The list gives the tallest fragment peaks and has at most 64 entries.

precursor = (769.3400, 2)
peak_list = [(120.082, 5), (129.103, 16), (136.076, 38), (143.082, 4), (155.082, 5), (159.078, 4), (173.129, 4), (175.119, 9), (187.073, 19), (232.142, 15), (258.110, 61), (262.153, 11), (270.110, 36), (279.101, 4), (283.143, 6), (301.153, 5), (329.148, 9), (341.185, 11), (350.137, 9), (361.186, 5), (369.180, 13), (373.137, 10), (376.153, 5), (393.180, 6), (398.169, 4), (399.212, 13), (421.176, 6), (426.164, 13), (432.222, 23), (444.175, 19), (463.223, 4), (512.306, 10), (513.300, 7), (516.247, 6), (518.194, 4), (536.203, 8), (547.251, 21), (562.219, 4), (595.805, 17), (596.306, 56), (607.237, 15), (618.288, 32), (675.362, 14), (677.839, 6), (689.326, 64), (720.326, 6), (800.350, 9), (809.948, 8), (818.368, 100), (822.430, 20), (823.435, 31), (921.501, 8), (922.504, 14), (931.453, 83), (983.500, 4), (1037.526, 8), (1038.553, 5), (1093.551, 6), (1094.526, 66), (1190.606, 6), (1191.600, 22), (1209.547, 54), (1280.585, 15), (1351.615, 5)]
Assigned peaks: 136.08 immonium Y; 143.08 int. AA; 159.08 a2; 175.12 y1; 187.07 b2; 232.14 y2; 258.11 b3; 279.10 int. DY; 301.15 a4; 329.15 b4; 350.14 int. ADY; 361.19 y3; 373.14 int. DAAD; 421.18 int. AADY; 426.16 b5-H2O; 432.22 y4; 444.18 b5; 463.22 int. ADYL; 547.25 y5; 607.24 b6; 618.29 y6; 689.33 y7; 720.33 b7; 800.35 y8-H2O; 818.37 y8; 931.45 y9; 1094.53 y10; 1209.55 y11; 1280.59 y12; 1351.62 y13
Peptide matches:
- ADAADYLEAADAEGR [0.90]
Modifications: none
Precursor error: -2.5 ppm
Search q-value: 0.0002
Order not fixed by the main ion series: A1-D2

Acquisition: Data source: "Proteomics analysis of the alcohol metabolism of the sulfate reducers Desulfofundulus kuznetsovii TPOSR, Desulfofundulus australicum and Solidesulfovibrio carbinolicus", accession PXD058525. Conditions of this sample: material: cells; genotype: wild type; treatment: electron donor: ethanol; dose: 20 mM; medium: sulfate basal medium with cobalt and vitamin B12; time: mid-exponential phase. Proteins were subjected to digestion with trypsin. Note that the data were acquired on Orbitrap Exploris 480 with HCD fragmentation.